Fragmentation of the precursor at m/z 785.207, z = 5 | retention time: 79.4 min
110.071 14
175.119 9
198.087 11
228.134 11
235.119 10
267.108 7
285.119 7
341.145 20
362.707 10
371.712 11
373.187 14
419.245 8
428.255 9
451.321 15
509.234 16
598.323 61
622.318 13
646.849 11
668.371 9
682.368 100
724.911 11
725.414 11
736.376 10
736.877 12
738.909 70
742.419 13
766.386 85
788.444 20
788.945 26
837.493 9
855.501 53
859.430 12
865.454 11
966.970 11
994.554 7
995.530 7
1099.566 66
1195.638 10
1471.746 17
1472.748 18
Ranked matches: {"[TMTpro]-AQHTLPQDPAIVQSSLGSASASPFQPHVPYSPFR": "probable"}
Mods: a TMTpro tag on the N-terminus | Backbone bonds with an ion: 13 of 33 | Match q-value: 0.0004
Annotated peaks: b10++ at 682.368, y6 at 766.386, b11++ at 738.909, y9 at 1099.566, b8++ at 598.323, b5 at 855.501, b12++ isotope at 788.945, b12++ at 788.444, int. PQD at 341.145, y12 isotope at 1472.748, y12 at 1471.746, int. PQDPA at 509.234, int. PFQ at 373.187, Imm-H at 110.071, int. PQDPAI at 622.318, b4 at 742.419, y12++ isotope at 736.877, b9++ at 646.849, y7 at 865.454, int. VQ at 228.134, b4++ at 371.712, y12++ at 736.376, int. PH at 235.119, b8 at 1195.638, b4-H2O++ at 362.707, b5++ at 428.255, b5-H2O at 837.493, y1 at 175.119, y3 at 419.245

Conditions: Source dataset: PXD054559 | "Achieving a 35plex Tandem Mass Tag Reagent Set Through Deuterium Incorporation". Biological source: Homo sapiens. The sample: material: cells. The proteins had been digested by trypsin. Fragmented by HCD.